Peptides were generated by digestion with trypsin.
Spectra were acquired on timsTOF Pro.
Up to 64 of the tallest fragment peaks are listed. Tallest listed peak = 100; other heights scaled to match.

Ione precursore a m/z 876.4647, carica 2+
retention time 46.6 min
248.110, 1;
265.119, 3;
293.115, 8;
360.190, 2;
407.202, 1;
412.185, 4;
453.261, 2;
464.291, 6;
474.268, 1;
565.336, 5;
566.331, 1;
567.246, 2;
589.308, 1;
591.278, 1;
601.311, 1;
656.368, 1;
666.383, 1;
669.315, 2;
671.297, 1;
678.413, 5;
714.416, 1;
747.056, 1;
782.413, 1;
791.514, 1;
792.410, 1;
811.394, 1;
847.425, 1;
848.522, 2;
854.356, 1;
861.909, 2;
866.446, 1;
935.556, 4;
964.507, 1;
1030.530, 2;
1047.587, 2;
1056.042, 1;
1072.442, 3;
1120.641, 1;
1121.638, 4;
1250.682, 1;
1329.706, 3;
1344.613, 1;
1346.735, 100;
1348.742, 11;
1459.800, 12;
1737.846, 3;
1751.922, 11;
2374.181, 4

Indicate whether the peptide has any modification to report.
No, none.

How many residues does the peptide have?
The peptide has 16 residues.

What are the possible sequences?
EYLPEGQSGIITFGLK (confidence 0.99)

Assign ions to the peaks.
464.291: y4, 565.336: y5, 678.413: y6, 791.514: y7, 848.522: y8, 935.556: y9, 1120.641: y11, 1346.735: y13, 1459.800: y14, 293.115: b2, 1329.706: y13-NH3, 671.297: b6-H2O, 265.119: a2, 1751.922: prec, 412.185: int. PEGQ

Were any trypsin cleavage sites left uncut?
There are none.

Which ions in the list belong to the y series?
y4, y5, y6, y7, y8, y9, y11, y13 and y14.

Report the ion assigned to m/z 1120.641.
The peak at m/z 1120.641 is the ion y11, which here means the last 11 residues (GQSGIITFGLK), charge 1+.